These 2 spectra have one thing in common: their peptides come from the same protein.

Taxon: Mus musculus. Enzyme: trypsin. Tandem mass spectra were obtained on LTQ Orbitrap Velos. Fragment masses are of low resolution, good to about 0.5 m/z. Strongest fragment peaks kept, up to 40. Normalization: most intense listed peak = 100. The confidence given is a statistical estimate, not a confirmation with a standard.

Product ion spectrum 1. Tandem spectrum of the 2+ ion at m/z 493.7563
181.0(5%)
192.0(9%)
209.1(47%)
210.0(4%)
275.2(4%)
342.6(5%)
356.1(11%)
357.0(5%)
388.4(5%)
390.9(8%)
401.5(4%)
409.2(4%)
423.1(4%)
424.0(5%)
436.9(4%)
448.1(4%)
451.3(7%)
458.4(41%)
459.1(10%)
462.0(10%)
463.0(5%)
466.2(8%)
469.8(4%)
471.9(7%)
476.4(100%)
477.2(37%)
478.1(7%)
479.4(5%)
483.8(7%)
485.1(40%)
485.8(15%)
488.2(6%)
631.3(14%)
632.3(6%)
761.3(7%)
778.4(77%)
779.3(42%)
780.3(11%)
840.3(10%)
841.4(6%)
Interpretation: AHFENLQK
Confidence: 99%
Competing matches: n/a
Assignments: y2 +QK (275.2); y5 +ENL (631.3); y6 +F (778.4); y7^2+ +H (458.4); b2 +AH (209.1); b3 +F (356.1); b7 (840.3); y6-NH3 (761.3); b2-NH3 (192.0); a2 (181.0); y5 M+1 (632.3); y6 M+1 (779.3); b7 M+1 (841.4)

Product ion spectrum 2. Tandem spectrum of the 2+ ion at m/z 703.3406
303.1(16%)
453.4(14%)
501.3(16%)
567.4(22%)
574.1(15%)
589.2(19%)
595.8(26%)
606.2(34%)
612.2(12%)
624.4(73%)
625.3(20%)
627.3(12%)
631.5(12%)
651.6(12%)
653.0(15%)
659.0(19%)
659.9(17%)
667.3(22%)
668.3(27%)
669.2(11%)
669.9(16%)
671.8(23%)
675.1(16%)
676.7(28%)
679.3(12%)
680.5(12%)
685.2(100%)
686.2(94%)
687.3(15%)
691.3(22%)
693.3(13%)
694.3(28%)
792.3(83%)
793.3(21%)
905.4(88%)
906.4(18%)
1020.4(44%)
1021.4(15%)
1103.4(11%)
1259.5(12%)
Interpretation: SAGGLDLGEC[Propionamide]EKR
Confidence: 99%
Competing matches: n/a
Assignments: y2 +KR (303.1); y4 +C[Propionamide]E (606.2); y6 +GE (792.3); y7 +L (905.4); y7^2+ (453.4); y8 +D (1020.4); y9^2+ +L (567.4); y10^2+ +G (595.8); y11^2+ +G (624.4); b6 (501.3); b11 (1103.4); y4-NH3 (589.2); prec-H2O^2+ (694.3); y6 M+1 (793.3); y7 M+1 (906.4); y8 M+1 (1021.4)

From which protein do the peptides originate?
CDKN1A interacting zinc finger protein 1 (Ciz1, Q8VEH2).

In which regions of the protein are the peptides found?
SAGGLDLGECEKR (466-478), AHFENLQK (771-778).

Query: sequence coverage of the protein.
The coverage comes to 21 of 845 residues, or 2%.